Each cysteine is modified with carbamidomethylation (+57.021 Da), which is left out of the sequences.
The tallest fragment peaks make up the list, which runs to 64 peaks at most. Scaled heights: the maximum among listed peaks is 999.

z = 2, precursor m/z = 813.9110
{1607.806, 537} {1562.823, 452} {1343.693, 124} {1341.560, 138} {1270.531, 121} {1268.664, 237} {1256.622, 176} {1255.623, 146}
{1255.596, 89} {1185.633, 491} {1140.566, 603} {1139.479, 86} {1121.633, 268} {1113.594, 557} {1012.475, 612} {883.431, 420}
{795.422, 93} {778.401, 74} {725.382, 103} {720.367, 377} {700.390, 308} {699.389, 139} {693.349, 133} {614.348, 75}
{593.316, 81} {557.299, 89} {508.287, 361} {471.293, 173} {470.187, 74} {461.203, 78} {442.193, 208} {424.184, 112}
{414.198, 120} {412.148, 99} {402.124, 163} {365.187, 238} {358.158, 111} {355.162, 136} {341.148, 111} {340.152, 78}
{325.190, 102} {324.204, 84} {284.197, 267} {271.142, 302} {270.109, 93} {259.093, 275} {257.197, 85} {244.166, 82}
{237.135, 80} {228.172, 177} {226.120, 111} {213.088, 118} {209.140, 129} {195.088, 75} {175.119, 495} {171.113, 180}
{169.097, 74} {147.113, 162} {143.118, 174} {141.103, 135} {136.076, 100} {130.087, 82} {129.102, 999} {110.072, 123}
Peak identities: y_1 = 147.113, y_3 = 365.187, y_10 = 1185.633, y_10²⁺ = 593.316, y_12 = 1343.693, y_14²⁺ = 778.401, b_2 = 169.097, b_4 = 341.148, b_5 = 442.193, y_1-H2O = 129.102, y_1-NH3 = 130.087, y_10-CH4SO = 1121.633, y_11-H2O = 1268.664, b_5-H2O = 424.184, a_2 = 141.103, a_5 = 414.198
Potential peptides:
1. APDGTPEIRPLDM[Oxidation]AK - high, 99%
Modified residues: oxidation on M13
Formula: C69H115N19O24S
Protein: Delta-aminolevulinic acid dehydratase (LOC100843029, I1GKA8)
Organism: Brachypodium distachyon
Residues whose order the peaks leave open: P6-D12, M13-A14

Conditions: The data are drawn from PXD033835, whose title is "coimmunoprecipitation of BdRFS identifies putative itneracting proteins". This one is from Brachypodium distachyon. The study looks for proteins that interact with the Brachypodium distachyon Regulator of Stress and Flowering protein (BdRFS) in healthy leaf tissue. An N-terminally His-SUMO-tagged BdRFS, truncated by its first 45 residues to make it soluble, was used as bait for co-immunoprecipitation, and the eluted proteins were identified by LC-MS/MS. Conditions of this sample: material: leaf; health: healthy; extract: co-immunoprecipitation eluate, in-gel trypsin digest. Proteins were subjected to digestion with trypsin. Source instrument: Q Exactive HF. Processing: isotope clusters collapsed and converted to charge 1; other peaks left as measured.